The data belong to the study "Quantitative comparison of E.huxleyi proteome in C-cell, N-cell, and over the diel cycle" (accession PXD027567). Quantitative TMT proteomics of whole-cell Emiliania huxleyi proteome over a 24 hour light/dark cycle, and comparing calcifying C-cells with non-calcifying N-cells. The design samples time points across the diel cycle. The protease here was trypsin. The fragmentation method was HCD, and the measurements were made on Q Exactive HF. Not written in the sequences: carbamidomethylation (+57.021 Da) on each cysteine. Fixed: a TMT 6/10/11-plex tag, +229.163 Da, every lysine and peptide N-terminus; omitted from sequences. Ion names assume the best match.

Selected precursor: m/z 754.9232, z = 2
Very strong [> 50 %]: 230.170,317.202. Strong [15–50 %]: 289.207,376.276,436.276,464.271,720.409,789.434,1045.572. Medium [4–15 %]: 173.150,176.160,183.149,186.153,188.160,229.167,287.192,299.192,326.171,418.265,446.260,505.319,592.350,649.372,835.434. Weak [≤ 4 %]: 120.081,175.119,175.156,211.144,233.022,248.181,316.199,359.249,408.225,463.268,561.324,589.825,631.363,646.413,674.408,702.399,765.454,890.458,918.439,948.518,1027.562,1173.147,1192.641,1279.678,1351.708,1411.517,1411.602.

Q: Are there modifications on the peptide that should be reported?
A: No, none to report.

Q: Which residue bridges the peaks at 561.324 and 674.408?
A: Spacing 113.084 -> leucine or isoleucine (L/I), residue mass 113.084.

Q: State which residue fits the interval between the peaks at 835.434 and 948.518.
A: The gap is 113.084, which matches leucine or isoleucine (L/I), residue mass 113.084.

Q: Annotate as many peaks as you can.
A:
ion	m/z
y1 +K	376.276
y2 +E	505.319
y3 +S	592.350
y4 +G	649.372
y5 +A	720.409
y6 +D	835.434
y7 +L	948.518
y8 +P	1045.572
y9 +F	1192.641
b1 +S	317.202
b2 +F	464.271
b3 +P	561.324
b4 +L	674.408
b5 +D	789.434
y1-NH3	359.249
y4-H2O	631.363
y5-H2O	702.399
y8-H2O	1027.562
b2-H2O	446.260
a1	289.207
a2	436.276
a4	646.413
internal PL-CO	183.149
internal PL	211.144
internal PLD	326.171
immonium F	120.081
cleaved tag	230.170

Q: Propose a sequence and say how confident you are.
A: SFPLDAGSEK (prob. 99%)

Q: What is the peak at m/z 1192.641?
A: The identity of the m/z 1192.641 peak is y9: the last 9 residues (FPLDAGSEK), charge 1+.

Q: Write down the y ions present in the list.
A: y1, y2, y3, y4, y5, y6, y7, y8 and y9.

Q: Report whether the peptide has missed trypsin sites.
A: Count: 0.